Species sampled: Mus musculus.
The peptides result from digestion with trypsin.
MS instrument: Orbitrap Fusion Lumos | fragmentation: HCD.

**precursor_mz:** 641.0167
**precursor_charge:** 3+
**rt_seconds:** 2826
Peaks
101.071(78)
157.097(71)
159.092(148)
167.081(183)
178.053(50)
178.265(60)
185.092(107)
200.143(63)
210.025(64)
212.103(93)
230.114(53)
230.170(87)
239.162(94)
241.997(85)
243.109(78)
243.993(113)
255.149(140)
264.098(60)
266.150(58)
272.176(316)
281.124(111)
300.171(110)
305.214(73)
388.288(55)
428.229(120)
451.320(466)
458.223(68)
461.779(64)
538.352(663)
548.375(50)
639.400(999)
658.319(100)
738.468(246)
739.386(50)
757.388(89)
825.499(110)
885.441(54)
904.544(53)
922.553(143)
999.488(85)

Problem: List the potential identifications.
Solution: WLQTEVQNPSVTSK(tmtpro) (prob. 99%)

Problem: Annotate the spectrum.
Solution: 639.400: y3, 538.352: y2, 451.320: y1, 272.176: a2, 738.468: y4, 167.081: int. PS-H2O, 159.092: W immonium, 922.553: y6, 428.229: b3, 300.171: b2, 825.499: y5, 185.092: int. PS, 658.319: b5, 212.103: int. NP, 757.388: b6, 999.488: b8, 243.109: int. QN, 101.071: Q immonium, 305.214: tag ion, 157.097: int. PS-CO, 458.223: int. QTEV, 461.779: y6(2+), 885.441: b7, 904.544: y6-H2O, 230.114: int. QT

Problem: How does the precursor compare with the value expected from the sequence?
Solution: The calculated m/z comes out at 641.0165, for an error of +0.3 ppm.